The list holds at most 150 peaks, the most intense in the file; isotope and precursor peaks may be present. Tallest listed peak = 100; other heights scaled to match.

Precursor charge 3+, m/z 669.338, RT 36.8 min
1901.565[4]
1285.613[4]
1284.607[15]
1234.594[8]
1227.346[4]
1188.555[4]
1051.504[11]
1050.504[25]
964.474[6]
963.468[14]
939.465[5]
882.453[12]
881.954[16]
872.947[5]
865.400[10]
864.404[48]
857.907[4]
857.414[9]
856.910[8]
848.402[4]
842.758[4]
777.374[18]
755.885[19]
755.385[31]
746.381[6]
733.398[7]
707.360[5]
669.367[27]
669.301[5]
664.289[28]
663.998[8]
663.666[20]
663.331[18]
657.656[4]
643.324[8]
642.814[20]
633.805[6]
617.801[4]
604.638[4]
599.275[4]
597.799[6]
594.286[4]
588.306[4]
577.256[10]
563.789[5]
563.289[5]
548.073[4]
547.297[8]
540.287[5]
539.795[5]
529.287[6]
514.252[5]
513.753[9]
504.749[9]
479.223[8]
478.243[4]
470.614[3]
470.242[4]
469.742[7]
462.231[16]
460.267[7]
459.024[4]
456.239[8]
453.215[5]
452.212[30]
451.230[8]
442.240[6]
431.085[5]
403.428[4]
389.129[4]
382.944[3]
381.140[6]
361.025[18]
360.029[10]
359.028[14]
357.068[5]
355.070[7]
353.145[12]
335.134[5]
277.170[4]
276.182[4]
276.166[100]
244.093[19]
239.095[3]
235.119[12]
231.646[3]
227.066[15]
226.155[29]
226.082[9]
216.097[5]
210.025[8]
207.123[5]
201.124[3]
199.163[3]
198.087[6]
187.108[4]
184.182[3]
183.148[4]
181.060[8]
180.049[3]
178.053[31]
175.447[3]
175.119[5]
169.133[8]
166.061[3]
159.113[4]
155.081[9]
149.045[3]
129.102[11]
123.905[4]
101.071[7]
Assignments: 276.166: y2 | 864.404: y8 | 755.385: y14^2 | 226.155: int PK | 664.289: y6 | 1050.504: y10 | 663.666: p-H2O^3 13C | 642.814: y12^2 | 244.093: b2 | 755.885: y14^2 13C | 663.331: p-H2O^3 | 777.374: y7 | 881.954: y17^2 | 462.231: y4 | 227.066: b2-NH3 | 1284.607: y12 | 963.468: y9 | 235.119: int PH | 882.453: y17^2 13C | 1051.504: y10 13C | 577.256: y5 | 155.081: int GP | 226.082: b2-H2O | 513.753: b10-NH3^2 | 857.414: b17-H2O^2 13C | 856.910: b17-H2O^2 | 547.297: int PKPHS | 663.998: p-H2O^3 13C2 | 479.223: b5-H2O | 460.267: int PKPH | 101.071: a1 | 469.742: b9-H2O^2 | 964.474: y9 13C | 746.381: y14-H2O^2 | 381.140: b4-NH3 | 633.805: y12-H2O^2 | 514.252: b10-NH3^2 13C | 939.465: y18^2 | 216.097: a2 | 175.119: y1 | 563.289: b11-NH3^2 | 563.789: b11-NH3^2 13C | 872.947: y17-H2O^2 | 207.123: int PH-CO | 187.108: int SV | 1285.613: y12 13C | 159.113: int SV-CO | 389.129: int SDAD | 470.242: b9-H2O^2 13C | 594.286: b6 | 277.170: y2 13C | 588.306: y17^3 | 201.124: int SL
Best match: QDGPVPKPHSVSLSDADTR
P(correct): 0.99
Other contenders: none in contention
Theoretical neutral mass: 2004.9865 Da | Bond coverage: 14 of 18 | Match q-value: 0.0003

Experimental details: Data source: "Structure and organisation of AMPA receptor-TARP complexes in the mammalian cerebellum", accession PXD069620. The sample is from Sus scrofa domesticus. Experimental condition: material: cerebellar synaptosome AMPA receptor complexes; treatment: GluA4 nanobody (Nb74) pull-down. Enzymatic digestion was performed using trypsin. Measured on Q Exactive Plus (HCD).